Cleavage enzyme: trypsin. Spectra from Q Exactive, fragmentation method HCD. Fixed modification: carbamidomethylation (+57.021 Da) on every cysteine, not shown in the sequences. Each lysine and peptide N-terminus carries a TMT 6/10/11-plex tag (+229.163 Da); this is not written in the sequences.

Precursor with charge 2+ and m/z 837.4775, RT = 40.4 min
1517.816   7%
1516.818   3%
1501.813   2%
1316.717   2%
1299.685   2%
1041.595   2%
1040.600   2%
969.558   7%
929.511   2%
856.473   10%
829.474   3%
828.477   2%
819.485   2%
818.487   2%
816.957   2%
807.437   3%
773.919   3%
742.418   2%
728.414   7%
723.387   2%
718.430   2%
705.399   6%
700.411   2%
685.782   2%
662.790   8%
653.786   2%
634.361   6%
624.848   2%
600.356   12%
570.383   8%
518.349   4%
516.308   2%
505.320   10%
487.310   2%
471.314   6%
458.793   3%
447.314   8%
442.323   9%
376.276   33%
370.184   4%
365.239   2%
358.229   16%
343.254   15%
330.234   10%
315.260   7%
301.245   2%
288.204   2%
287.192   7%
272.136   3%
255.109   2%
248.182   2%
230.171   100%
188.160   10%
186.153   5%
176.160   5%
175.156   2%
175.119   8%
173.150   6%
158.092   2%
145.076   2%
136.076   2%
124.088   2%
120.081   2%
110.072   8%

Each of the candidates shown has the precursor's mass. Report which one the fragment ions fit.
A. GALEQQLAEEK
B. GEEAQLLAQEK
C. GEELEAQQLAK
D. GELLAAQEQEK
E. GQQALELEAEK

A = GALEQQLAEEK. b and y ions with a match: 14 for A, 4 for B, 3 for C, 4 for D and 7 for E.

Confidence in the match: 99%
Ion assignments: 230.171 -> tag ion; 287.192 -> b1; 330.234 -> a2; 358.229 -> b2; 376.276 -> y1; 471.314 -> b3; 487.310 -> y2-H2O; 505.320 -> y2; 600.356 -> b4; 634.361 -> y3; 705.399 -> y4; 728.414 -> b5; 818.487 -> y5; 828.477 -> parent-H2O++; 856.473 -> b6; 929.511 -> y6-NH3; 969.558 -> b7; 1040.600 -> b8; 1041.595 -> b8 isotope; 1316.717 -> y9